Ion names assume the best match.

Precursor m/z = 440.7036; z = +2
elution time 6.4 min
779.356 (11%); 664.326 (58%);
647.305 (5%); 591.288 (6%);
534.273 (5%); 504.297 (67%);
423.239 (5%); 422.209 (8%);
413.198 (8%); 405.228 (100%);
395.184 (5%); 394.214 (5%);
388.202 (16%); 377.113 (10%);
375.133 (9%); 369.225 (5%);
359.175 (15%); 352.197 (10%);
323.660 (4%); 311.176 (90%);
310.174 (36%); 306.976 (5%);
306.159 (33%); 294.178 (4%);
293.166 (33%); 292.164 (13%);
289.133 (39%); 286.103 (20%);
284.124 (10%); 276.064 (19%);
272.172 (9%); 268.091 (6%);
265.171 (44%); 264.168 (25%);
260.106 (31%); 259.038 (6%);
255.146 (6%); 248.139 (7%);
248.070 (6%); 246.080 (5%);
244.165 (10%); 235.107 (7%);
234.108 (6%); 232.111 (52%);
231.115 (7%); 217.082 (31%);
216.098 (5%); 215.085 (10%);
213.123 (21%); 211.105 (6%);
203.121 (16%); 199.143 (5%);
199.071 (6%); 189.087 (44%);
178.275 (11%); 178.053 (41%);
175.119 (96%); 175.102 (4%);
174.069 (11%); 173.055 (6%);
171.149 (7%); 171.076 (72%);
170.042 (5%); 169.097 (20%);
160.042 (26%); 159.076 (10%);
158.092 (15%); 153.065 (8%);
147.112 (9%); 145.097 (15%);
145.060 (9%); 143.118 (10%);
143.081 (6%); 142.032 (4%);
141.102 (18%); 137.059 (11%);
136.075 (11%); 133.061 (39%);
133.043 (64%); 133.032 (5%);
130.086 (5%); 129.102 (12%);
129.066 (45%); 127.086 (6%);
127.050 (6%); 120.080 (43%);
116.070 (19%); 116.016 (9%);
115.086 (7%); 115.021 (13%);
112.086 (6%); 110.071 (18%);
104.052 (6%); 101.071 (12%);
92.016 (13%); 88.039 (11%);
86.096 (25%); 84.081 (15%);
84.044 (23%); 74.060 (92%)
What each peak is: 74.06: a1; 88.04: D immonium; 104.05: M immonium; 112.09: R-NH3 immonium; 133.04: C(cam) immonium; 158.09: y1-NH3; 175.12: y1; 189.09: a2; 199.07: b2-H2O; 217.08: b2; 289.13: y2-NH3; 306.16: y2; 359.18: int. C[Carbamidomethyl]VV; 375.13: int. DC[Carbamidomethyl]V; 377.11: b3; 388.20: y3-NH3; 405.23: y3; 504.30: y4; 647.31: y5-NH3; 664.33: y5; 779.36: y6
Sequences that fit:
- TDC[Carbamidomethyl]VVMR: 99%
Mods: carbamidomethylation on C3; Monoisotopic mass: 879.3943 Da; Explained intensity: 38%; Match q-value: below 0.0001; Order not shown by the fragments: none

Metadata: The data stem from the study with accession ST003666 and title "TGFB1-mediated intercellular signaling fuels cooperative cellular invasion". The biological material was derived from Homo sapiens. Recorded for this sample: material: conditioned medium; strain: follower subpopulation. The proteins were cleaved with trypsin. Instrument used: Thermo Orbitrap Fusion Lumos Tribrid. Fragmentation used: HCD.